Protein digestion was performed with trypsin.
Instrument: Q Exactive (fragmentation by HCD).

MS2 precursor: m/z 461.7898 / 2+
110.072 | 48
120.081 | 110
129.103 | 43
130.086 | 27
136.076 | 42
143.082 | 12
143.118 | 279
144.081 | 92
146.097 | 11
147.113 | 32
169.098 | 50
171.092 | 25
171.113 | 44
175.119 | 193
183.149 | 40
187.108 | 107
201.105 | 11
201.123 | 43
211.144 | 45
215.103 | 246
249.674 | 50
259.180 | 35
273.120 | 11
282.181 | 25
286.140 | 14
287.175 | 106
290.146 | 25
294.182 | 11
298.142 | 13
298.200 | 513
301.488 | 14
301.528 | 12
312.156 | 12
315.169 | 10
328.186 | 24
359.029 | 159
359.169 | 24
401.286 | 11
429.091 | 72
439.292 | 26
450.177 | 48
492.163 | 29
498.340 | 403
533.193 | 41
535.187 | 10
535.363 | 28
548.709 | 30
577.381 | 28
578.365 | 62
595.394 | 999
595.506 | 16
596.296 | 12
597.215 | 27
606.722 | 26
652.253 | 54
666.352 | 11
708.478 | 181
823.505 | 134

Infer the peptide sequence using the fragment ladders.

Precursor m/z = 461.7898, charge = 2+, neutral mass = 921.565 Da.

y ladder (C-terminus first), start = water + proton (19.018):
y1 175.119: +156.101 = R
y3 401.286: +226.167 = tentatively L/I + L/I
y4 498.340: +97.054 = P
y5 595.394: +97.054 = P
y6 708.478: +113.084 = L/I
y7 823.505: +115.027 = D
Delta (MH+ - last y): 99.07 = V

Here is the b series, read from the N-terminus and starting from a proton (1.007):
b2 215.103: +214.096 = possibly D + V (order not shown)
b3 328.186: +113.083 = L/I

Result: VDLPP[gap 226.167]R, incomplete where a mass is shown. Read L as L or I.

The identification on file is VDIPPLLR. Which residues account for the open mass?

Gap 226.167 -> LL (226.168)
Its calculated mass is 921.565 Da, and the precursor gives 921.565.

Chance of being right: 0.99
Annotated peaks:
175.119	y1
183.149	int(IP-CO)
187.108	a2
211.144	int(IP)
215.103	b2
249.674	y4 2+
298.200	y5 2+
328.186	b3
401.286	y3
498.340	y4
578.365	y5-NH3
595.394	y5
708.478	y6
823.505	y7